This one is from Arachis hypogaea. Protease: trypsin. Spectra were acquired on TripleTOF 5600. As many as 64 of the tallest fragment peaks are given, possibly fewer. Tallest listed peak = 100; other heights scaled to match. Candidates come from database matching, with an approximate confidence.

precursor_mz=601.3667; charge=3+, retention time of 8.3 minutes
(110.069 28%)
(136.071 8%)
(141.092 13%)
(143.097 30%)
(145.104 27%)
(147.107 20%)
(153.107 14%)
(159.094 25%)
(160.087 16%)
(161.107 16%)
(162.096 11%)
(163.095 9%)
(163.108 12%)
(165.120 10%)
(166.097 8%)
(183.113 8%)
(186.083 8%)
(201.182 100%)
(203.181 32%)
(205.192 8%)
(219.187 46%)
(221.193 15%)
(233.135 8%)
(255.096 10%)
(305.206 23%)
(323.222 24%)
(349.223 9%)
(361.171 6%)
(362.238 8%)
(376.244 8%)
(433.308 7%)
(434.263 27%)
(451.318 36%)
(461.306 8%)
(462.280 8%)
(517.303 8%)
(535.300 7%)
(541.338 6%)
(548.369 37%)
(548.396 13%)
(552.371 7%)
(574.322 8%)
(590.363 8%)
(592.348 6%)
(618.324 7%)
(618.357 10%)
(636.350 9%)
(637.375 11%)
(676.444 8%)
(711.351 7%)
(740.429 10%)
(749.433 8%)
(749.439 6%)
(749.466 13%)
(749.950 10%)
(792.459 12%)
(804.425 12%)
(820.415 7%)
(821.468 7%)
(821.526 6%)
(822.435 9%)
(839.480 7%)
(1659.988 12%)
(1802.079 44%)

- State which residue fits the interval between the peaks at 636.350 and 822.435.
  The gap equals 186.085 and corresponds to tryptophan (W), which has a residue mass of 186.079.

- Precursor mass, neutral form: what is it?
  Result 1801.078 Da; calc: (m/z − 1.00728) × 3.

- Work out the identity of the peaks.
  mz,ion
159.094,imm W
433.308,y1-H2O
434.263,b1
451.318,y1
535.300,b2
548.369,y2
636.350,b3
804.425,b4-H2O
822.435,b4

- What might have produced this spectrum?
  (+304.21)-ETTWK(+304.21)PK(+304.21) (99%)

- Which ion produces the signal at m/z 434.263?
  You are looking at b1 at m/z 434.263, which corresponds to the first residue (E), charge 1+.

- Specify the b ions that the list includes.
  b1, b2, b3 and b4.